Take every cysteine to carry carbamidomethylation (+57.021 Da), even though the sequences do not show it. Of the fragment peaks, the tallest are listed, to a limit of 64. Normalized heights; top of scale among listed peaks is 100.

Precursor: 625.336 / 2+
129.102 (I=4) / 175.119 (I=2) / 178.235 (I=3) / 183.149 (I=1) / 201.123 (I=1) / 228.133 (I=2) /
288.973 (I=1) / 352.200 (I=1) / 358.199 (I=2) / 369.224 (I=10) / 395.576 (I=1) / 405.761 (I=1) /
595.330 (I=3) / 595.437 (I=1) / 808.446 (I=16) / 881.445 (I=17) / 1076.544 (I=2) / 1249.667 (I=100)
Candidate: GVAVDGRPEPPR, probable, 90%
Elemental formula: C53H88N18O17; Calculated monoisotopic mass: 1248.6575 Da; Intensity explained: 93%; Taxon: Trichoplusia ni; Neutral mass: 1248.657 Da; Order taken from the database: G1-A3, V4-D5, G6-R7, P8-E9
What each peak is:
1249.667: parent+
881.445: b9+
808.446: y7+
369.224: y3+
129.102: a2+
595.330: y5+
228.133: b3+
1076.544: y10-NH3+
175.119: y1+
352.200: y3-NH3+

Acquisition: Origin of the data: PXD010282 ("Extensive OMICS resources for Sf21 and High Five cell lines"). Organisms in this study: Spodoptera frugiperda and Trichoplusia ni. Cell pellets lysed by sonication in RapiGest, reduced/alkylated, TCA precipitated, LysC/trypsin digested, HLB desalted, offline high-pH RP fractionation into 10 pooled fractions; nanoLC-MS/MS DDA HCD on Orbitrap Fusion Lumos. Proteins were cut into peptides with trypsin. Where isotope peaks gave a fragment's charge, it was converted to its singly charged m/z.